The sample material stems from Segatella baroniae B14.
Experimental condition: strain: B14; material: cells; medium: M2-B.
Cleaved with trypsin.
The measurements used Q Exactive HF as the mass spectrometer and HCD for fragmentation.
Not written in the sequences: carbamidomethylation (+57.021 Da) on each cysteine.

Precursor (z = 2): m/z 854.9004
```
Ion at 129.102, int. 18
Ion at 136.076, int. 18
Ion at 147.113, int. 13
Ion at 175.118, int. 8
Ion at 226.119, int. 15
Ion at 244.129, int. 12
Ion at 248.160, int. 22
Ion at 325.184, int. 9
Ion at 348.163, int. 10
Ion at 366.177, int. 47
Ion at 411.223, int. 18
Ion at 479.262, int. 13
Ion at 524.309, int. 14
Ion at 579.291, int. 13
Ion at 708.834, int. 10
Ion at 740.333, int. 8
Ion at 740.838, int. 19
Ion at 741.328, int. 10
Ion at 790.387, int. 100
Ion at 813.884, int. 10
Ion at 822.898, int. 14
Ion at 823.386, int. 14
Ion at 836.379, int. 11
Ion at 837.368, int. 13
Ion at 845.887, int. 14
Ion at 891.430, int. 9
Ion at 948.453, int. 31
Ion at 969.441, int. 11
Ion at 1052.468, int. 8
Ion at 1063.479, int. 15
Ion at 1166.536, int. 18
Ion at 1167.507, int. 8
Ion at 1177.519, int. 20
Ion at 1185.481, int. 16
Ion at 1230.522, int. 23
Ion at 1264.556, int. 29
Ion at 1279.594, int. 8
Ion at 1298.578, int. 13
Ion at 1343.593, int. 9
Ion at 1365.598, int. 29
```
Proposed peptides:
1) LDHINM[+15.9949]SQDDIYTK: 0.90
Modified residues: oxidation on M6
Mass error: +5.2 ppm
Cleavages seen: 8 of 13
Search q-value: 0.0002
Source protein: DUF4468 domain-containing protein (PBR_0165, D8DYB2)
Taxon: Segatella baroniae
Precursor neutral mass: 1707.786 Da
Order not shown by the fragments: L1-D2, N5-M6, S7-D10
Labelled peaks:
  129.10 y1-H2O+
  136.08 imm Y
  147.11 y1+
  248.16 y2+
  348.16 b3-H2O+
  366.18 b3+
  411.22 y3+
  479.26 b4+
  524.31 y4+
  740.33 b6+
  740.84 y12++
  822.90 precursor-CH4SO++
  845.89 precursor-H2O++
  891.43 b8-CH4SO+
  969.44 y8+
  1166.54 y10-CH4SO+
  1185.48 b10+
  1230.52 y10+
  1298.58 b11+
  1343.59 y11+